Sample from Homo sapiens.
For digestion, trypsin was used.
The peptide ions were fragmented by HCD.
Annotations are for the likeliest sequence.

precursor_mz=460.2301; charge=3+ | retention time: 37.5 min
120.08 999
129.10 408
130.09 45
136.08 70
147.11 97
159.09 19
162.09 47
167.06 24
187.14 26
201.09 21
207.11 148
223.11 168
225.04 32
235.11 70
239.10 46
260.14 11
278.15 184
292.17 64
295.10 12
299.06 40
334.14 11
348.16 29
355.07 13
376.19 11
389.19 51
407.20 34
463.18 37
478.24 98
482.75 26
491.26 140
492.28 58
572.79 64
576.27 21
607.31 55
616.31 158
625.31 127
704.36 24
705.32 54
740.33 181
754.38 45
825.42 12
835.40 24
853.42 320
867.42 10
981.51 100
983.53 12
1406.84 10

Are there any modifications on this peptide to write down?
Negative.

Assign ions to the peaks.
mz,ion
147.11,y1 +K
278.15,y2 +M
407.20,y3 +E
478.24,y4 +A
625.31,y5 +F
740.33,y6 +D
853.42,y7 +I
981.51,y8 +K
491.26,y8(2+)
572.79,y9(2+) +Y
616.31,y10(2+) +S
235.11,b2 +FS
754.38,b6
129.10,y1-H2O
130.09,y1-NH3
260.14,y2-H2O
389.19,y3-H2O
835.40,y7-H2O
482.75,y8-NH3(2+)
207.11,a2
201.09,internal-AE
292.17,internal-YK
334.14,internal-DFA
348.16,internal-FAE
376.19,internal-IDF
463.18,internal-DFAE
492.28,internal-SYKI
120.08,F immonium
136.08,Y immonium

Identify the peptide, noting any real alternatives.
FSYKIDFAEMK, 99%

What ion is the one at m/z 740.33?
At m/z 740.33: y6, corresponding to the last 6 residues (DFAEMK), charge 1+.